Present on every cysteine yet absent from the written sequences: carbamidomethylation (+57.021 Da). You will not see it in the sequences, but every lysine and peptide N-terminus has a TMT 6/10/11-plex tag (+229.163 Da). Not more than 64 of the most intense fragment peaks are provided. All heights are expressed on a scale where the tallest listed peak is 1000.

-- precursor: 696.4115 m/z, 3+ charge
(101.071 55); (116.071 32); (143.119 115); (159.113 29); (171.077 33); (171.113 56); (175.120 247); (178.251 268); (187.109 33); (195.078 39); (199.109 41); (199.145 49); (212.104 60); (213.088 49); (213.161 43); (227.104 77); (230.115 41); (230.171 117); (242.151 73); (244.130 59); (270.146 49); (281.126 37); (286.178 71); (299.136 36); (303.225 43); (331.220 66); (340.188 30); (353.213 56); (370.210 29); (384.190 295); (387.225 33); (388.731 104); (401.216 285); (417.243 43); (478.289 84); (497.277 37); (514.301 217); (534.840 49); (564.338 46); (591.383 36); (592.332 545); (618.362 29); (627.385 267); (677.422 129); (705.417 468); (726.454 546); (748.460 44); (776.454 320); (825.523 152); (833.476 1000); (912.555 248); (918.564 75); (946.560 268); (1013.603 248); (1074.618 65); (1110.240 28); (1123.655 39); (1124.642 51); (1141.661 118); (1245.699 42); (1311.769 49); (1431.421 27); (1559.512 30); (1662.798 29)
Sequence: TFNLAGLQTSVVILPER (99%)
Modified residues: only the fixed ones; Precursor error: +6.6 ppm; Matched intensity: 87%; Bond coverage: 15 of 16; Protein match: cysteine-S-conjugate beta-lyase (Dhaf_4223, B8FUG0)
Fragment matches:
(101.071 55) imm(Q); (116.071 32) ?; (143.119 115) int. GL-CO; (159.113 29) int. SV-CO; (171.077 33) ?; (171.113 56) int. GL; (175.120 247) y1; (178.251 268) ?; (187.109 33) int. SV; (195.078 39) ?; (199.109 41) int. PE-CO; (199.145 49) int. VV; (212.104 60) int. QT-H2O; (213.088 49) ?; (213.161 43) int. VI; (227.104 77) int. PE; (230.115 41) int. QT; (230.171 117) intact tag; (242.151 73) int. LQ; (244.130 59) ?; (270.146 49) ?; (281.126 37) ?; (286.178 71) int. SVV; (299.136 36) ?; (303.225 43) a1; (331.220 66) b1; (340.188 30) int. LPE; (353.213 56) ?; (370.210 29) int. AGLQ; (384.190 295) y3-NH3; (387.225 33) int. TSVV; (388.731 104) ?; (401.216 285) y3; (417.243 43) ?; (478.289 84) b2; (497.277 37) y4-NH3; (514.301 217) y4; (534.840 49) ?; (564.338 46) a3; (591.383 36) ?; (592.332 545) b3; (618.362 29) ?; (627.385 267) y5; (677.422 129) a4; (705.417 468) b4; (726.454 546) y6; (748.460 44) a5; (776.454 320) b5; (825.523 152) y7; (833.476 1000) b6; (912.555 248) y8; (918.564 75) a7; (946.560 268) b7; (1013.603 248) y9; (1074.618 65) b8; (1110.240 28) ?; (1123.655 39) y10-H2O; (1124.642 51) y10-NH3; (1141.661 118) y10; (1245.699 42) ?; (1311.769 49) y12; (1431.421 27) ?; (1559.512 30) ?; (1662.798 29) ?

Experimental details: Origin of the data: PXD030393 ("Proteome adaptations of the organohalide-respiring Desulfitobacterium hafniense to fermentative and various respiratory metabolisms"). The sample derives from Desulfitobacterium hafniense DCB-2. Cleavage enzyme: trypsin. The instrument was Orbitrap Fusion Lumos, and the fragmentation method was HCD.